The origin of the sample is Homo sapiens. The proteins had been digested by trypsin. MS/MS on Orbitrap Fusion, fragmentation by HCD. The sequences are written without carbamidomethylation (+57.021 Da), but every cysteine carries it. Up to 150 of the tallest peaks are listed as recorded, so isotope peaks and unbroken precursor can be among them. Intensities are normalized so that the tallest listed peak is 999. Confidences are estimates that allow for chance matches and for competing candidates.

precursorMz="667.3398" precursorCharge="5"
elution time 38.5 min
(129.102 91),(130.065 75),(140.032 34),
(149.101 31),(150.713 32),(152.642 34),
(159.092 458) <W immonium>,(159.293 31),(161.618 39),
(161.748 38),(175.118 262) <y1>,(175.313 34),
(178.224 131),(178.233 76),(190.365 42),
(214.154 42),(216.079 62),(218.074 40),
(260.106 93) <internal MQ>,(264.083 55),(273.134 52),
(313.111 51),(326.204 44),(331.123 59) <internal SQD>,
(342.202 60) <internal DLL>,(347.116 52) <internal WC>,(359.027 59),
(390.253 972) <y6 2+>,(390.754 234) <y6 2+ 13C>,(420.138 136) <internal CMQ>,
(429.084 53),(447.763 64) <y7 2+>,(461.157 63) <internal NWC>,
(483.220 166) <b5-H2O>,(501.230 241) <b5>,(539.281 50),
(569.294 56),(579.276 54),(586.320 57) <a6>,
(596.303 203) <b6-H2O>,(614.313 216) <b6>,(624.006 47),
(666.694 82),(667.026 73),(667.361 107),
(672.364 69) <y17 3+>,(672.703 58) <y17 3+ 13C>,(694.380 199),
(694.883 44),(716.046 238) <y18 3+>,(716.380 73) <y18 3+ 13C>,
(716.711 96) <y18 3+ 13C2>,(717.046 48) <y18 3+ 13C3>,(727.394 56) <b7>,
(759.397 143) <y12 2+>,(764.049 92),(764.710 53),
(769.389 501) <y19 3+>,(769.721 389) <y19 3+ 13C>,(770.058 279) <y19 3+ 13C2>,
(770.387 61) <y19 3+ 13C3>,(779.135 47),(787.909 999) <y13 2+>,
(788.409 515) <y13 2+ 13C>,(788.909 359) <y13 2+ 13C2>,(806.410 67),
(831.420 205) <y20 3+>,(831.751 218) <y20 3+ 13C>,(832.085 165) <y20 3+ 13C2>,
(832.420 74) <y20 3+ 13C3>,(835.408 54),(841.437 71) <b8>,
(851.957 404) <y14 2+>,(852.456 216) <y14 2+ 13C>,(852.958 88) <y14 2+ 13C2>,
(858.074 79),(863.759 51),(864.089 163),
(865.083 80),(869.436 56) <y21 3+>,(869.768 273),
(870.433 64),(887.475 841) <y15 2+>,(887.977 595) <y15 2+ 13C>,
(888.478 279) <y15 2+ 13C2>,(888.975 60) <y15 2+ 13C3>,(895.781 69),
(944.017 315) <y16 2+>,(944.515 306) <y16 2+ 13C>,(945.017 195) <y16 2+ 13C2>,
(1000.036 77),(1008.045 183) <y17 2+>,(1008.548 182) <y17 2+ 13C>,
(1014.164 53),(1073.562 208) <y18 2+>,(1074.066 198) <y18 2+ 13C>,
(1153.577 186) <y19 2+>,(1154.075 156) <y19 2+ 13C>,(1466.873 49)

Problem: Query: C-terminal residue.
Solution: R = arginine.

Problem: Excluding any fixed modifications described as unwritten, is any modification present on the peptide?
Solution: No reportable modification.

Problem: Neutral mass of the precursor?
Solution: 3331.663 Da, obtained as 5 × (m/z − 1.00728).

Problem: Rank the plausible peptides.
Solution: {"LGSQDLLNWCMQIAKGMSYLEDVRLVHR": 0.99}

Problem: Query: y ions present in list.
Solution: y1, y6, y7, y12, y13, y14, y15, y16, y17, y18, y19, y20 and y21.

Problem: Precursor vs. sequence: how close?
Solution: The m/z should be 667.3398 in theory, so the error is -0.1 ppm.

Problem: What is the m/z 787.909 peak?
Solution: It is y13 2+ at m/z 787.909: the last 13 residues (GMSYLEDVRLVHR), charge 2+.